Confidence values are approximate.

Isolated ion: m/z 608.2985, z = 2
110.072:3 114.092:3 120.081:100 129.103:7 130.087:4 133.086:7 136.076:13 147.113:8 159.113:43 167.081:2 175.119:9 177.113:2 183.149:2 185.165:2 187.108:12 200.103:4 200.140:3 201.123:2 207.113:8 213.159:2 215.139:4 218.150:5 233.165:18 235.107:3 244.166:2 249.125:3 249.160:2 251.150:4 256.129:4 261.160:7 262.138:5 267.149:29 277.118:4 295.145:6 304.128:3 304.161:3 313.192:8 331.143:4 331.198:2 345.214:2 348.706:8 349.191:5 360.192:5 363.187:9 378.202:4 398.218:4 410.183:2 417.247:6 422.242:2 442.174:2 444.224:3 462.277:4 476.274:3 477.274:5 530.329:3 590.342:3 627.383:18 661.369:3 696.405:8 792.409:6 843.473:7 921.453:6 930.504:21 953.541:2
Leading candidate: FFEMAQLMAK 99%
Modified residues: none; Monoisotopic mass: 1214.5828 Da; Share of listed intensity explained: 39%; Backbone bonds with an ion: 7 of 9; Protein match: omega-amidase (LOC118274306, A0A9R0DC94); Residues: 194-203; Measured neutral mass: 1214.582 Da; Order not shown by the fragments: A5-Q6
Identified fragments:
imm. F 120.08
a(2) 267.15
y(1) 147.11
y(1)-H2O 129.10
b(2) 295.15
y(8) 921.45
y(7) 792.41
y(3) 349.19
y(2) 218.15
y(4) 462.28
MAQ internal 331.14
y(1)-NH3 130.09
y(6) 661.37
y(2)-H2O 200.14
y(2)-NH3 201.12

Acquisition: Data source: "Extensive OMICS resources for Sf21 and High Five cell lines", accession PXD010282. The study's record names Spodoptera frugiperda and Trichoplusia ni. Experimental condition: strain: Sf21; material: cells; extract: tryptic peptides, high pH reversed-phase prefractionated; method: MaxQuant Andromeda peak list, HCD FTMS. Protease for the digest: trypsin. The software merged each recognised isotope cluster into one peak at charge 1.